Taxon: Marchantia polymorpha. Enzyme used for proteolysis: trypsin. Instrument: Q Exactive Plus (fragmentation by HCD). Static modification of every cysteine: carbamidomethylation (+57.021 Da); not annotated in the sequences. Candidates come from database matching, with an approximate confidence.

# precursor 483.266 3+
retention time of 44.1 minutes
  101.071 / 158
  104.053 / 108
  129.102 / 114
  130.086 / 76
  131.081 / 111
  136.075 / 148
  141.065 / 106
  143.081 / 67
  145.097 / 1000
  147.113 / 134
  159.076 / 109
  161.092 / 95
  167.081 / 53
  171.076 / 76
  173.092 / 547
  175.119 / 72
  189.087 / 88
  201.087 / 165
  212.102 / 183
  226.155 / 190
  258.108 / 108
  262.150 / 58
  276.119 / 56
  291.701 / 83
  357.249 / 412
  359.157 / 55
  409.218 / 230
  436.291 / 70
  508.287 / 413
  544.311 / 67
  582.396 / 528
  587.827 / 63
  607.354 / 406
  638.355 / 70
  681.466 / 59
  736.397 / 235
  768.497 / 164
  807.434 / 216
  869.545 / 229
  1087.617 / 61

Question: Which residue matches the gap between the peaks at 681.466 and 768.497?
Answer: The gap amounts to 87.031; the matching residue is serine (S) at residue mass 87.032.

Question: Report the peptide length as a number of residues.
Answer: 14 residues long.

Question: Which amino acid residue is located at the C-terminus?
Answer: Lysine, written K.

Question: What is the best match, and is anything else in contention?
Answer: TATSSMTSVPKPLK, probability 99%

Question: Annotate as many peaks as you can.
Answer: 145.097 = a2; 173.092 = b2; 582.396 = y5; 357.249 = y3; 869.545 = y8; 226.155 = internal PK; 768.497 = y7; 147.113 = y1; 129.102 = y1-H2O; 104.053 = M immonium; 258.108 = internal TSS-H2O; 161.092 = internal TS-CO; 189.087 = internal TS; 291.701 = y5++; 130.086 = y1-NH3; 171.076 = internal TS-H2O; 638.355 = y12++; 436.291 = internal PKPL; 544.311 = y10++; 587.827 = y11++; 1087.617 = y10; 681.466 = y6; 276.119 = internal TSS
Another precursor seems to contribute: GTAEVVFSR [z=2] - 159.076 = b2; 175.119 = y1; 262.150 = y2; 359.157 = b4; 409.218 = y3; 508.287 = y4; 607.354 = y5; 736.397 = y6; 807.434 = y7